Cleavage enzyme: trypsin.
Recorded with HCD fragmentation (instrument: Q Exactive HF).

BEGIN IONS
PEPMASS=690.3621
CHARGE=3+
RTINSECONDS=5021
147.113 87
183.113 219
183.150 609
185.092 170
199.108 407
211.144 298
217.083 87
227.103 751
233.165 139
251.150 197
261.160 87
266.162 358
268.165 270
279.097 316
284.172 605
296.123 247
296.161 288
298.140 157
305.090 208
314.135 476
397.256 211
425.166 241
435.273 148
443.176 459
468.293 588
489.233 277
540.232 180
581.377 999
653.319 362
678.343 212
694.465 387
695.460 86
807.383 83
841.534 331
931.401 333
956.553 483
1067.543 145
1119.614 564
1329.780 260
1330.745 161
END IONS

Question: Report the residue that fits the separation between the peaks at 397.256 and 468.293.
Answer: With a residue mass of 71.037, alanine (A) matches the gap of 71.037.

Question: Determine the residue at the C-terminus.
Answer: Lysine, K.

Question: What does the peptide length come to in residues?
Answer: 18 amino acid residues.

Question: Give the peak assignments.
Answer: y1 +K (147.113); y2 +H (284.172); y3 +L (397.256); y4 +A (468.293); y5 +I (581.377); y6 +I (694.465); y7 +F (841.534); y8 +D (956.553); y9 +Y (1119.614); b3 +(-17.03)-QVS (298.140); y2-H2O (266.162); a2 (183.113); int. SPE-H2O (296.123); int. SPE (314.135); int. IALH (435.273); int. PESE (443.176); int. PIYD (489.233); int. PESEP (540.232); int. PESEPI (653.319)

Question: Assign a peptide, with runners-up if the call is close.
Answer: (-17.03)-QVSPESEPIYDFIIALHK, 99%

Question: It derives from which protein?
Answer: Dipeptidyl peptidase 3 (SMACR_04358, A0A8S9A2N1), residues 118 to 135.

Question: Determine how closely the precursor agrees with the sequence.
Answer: From the calculated m/z, 690.3578, an error of +6.2 ppm follows.

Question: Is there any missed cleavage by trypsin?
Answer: Zero.